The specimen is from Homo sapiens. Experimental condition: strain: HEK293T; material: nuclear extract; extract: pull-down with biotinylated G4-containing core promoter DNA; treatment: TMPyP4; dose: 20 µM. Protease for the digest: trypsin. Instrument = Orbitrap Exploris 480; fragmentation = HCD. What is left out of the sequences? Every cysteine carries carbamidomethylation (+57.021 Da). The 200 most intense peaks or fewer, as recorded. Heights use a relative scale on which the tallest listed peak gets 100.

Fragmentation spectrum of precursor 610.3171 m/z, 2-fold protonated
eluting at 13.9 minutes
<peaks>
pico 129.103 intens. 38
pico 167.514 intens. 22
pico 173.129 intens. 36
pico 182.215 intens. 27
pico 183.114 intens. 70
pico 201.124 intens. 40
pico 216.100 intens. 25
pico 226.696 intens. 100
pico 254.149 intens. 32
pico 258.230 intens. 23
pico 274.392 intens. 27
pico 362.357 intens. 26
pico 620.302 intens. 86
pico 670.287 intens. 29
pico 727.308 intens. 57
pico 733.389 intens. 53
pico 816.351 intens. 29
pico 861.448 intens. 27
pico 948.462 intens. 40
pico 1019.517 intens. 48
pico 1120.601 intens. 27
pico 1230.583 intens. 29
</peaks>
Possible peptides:
  VTASQLSASNNK, probability 90%
Modified residues: none; Elemental formula: C49H86N16O20; Precursor error: -0.6 ppm; Explained intensity: 51%; Bond coverage: 4 of 11; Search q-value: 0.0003; Source protein: Serine/threonine-protein kinase MRCK alpha (CDC42BPA, Q5VT25); Residues: 1165-1176; Measured neutral mass: 1218.620 Da; Order taken from the database: V1-T2, A3-S4, S7-K12
Interpreted peaks: 620.302 y6; 733.389 y7; 861.448 y8; 1019.517 y10; 201.124 b2; 129.103 y1-H2O; 183.114 b2-H2O; 254.149 b3-H2O; 173.129 a2; 216.100 int SQ